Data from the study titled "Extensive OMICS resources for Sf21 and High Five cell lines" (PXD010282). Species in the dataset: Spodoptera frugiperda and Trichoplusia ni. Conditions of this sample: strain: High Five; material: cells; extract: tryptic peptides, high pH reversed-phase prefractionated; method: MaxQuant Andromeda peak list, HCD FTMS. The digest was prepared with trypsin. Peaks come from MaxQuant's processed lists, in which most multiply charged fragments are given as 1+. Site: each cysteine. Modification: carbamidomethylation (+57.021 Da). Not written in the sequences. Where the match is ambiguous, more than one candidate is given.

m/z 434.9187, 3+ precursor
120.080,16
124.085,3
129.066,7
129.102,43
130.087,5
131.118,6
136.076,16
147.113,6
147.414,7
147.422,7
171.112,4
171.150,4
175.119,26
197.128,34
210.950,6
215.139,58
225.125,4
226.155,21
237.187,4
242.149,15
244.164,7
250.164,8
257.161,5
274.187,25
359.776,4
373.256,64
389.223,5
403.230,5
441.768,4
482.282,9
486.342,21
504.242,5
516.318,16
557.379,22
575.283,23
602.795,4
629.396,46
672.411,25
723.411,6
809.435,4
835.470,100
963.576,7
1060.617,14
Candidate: EIPKYDALVVR
Chance of being right: 0.99
Molecular formula: C60H99N15O17
Calculated mass: 1301.7343 Da
Explained intensity: 61%
Cleavages seen: 9 of 10
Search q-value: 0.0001
Order taken from the database: E1-I2
Explained peaks:
immonium Y: 136.076
y1: 175.119
a2: 215.139
b2-H2O: 225.125
int PK: 226.155
y2-NH3: 257.161
y2: 274.187
y3: 373.256
y8(2+): 482.282
y4: 486.342
y5: 557.379
int PKYDA: 575.283
y6: 672.411
y7: 835.470
y8: 963.576
y9: 1060.617